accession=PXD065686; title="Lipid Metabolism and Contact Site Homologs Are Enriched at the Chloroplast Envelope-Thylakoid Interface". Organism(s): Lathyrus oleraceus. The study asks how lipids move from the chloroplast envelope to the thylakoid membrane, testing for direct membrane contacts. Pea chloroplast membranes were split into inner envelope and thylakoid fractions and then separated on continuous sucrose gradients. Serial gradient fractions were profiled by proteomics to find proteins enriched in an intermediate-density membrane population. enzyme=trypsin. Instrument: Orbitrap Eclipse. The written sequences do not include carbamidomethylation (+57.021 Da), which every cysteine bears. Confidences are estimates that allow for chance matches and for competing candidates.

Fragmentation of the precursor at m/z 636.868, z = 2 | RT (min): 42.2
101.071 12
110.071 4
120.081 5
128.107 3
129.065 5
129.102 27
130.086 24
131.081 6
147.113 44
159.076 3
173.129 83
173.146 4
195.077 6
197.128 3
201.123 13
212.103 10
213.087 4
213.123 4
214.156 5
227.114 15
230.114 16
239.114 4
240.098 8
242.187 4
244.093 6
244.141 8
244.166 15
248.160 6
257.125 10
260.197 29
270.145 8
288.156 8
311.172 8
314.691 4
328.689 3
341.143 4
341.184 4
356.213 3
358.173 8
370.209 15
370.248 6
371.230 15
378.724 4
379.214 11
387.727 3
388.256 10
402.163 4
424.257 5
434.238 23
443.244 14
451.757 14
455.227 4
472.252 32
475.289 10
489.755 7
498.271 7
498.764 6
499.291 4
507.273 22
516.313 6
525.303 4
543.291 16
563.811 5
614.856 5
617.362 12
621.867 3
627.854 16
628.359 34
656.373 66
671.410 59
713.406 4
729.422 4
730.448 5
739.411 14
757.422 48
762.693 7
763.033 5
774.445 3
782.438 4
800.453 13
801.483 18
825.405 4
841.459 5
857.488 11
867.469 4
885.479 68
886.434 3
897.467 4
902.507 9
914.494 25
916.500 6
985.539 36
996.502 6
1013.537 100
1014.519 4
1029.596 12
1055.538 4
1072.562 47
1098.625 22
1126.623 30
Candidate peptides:
1. SRIDALTQQIK	near certain, 99%
Mods: none
Theoretical neutral mass: 1271.7197 Da
Backbone bonds with an ion: 8 of 10
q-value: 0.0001
Precursor neutral mass: 1271.721 Da
Residues whose order the peaks leave open: S1-R2, I3-D4
Explained peaks: [(147.113, "y1 +K"), (260.197, "y2 +I"), (388.256, "y3 +Q"), (516.313, "y4 +Q"), (617.362, "y5 +T"), (730.448, "y6 +L"), (801.483, "y7 +A"), (1029.596, "y9 +ID"), (244.141, "b2 +SR"), (472.252, "b4 +ID"), (543.291, "b5 +A"), (656.373, "b6 +L"), (328.689, "b6 2+"), (757.422, "b7 +T"), (379.214, "b7 2+"), (885.479, "b8 +Q"), (443.244, "b8 2+"), (1013.537, "b9 +Q"), (507.273, "b9 2+"), (1126.623, "b10 +I"), (563.811, "b10 2+"), (129.102, "y1-H2O"), (130.086, "y1-NH3"), (242.187, "y2-H2O"), (370.248, "y3-H2O"), (371.230, "y3-NH3"), (499.291, "y4-NH3"), (227.114, "b2-NH3"), (455.227, "b4-NH3"), (739.411, "b7-H2O"), (370.209, "b7-H2O 2+"), (867.469, "b8-H2O"), (434.238, "b8-H2O 2+"), (498.271, "b9-H2O 2+"), (498.764, "b9-NH3 2+"), (729.422, "a7"), (857.488, "a8"), (985.539, "a9"), (1098.625, "a10"), (628.359, "precursor-NH3 2+"), (212.103, "int TQ-H2O"), (230.114, "int TQ"), (257.125, "int QQ"), (358.173, "int TQQ"), (101.071, "immonium Q")]